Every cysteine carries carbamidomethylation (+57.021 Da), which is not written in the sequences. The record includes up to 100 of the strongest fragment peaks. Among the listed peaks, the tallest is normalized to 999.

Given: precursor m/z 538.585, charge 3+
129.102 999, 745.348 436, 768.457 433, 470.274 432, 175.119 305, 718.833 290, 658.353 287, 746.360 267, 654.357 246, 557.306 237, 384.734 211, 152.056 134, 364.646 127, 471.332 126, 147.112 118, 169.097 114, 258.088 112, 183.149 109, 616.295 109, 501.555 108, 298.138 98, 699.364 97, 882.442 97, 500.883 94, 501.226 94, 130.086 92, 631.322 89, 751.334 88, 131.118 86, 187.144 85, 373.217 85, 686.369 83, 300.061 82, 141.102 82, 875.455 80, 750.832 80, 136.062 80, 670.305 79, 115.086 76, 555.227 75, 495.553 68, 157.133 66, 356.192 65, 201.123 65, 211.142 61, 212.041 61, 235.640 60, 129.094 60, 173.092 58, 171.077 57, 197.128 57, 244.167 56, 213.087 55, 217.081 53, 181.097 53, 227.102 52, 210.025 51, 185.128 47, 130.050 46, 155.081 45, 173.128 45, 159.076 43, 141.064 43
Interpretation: IPCM(ox)VDHSTSPPTR
Conf.: near certain
Close rivals: none in contention
Monoisotopic mass: 1612.7338 Da
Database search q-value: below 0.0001
Protein: Glutathione transferase (PANT1444_LOCUS20269, A0A7S0I470)
Species: Phaeocystis antarctica
Matched peaks: y1 at 175.119; y3 at 373.217; y4 at 470.274; y4++ at 235.640; y5 at 557.306; y6 at 658.353; y8 at 882.442; y13++ at 750.832; b2 at 211.142; y3-NH3 at 356.192; y13-CH4SO++ at 718.833; a2 at 183.149; y13++ isotope at 751.334

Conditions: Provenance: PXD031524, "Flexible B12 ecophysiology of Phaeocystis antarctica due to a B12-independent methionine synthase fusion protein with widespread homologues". The biological material was derived from Phaeocystis antarctica. Protease: trypsin. The experiment used Q Exactive as its mass spectrometer.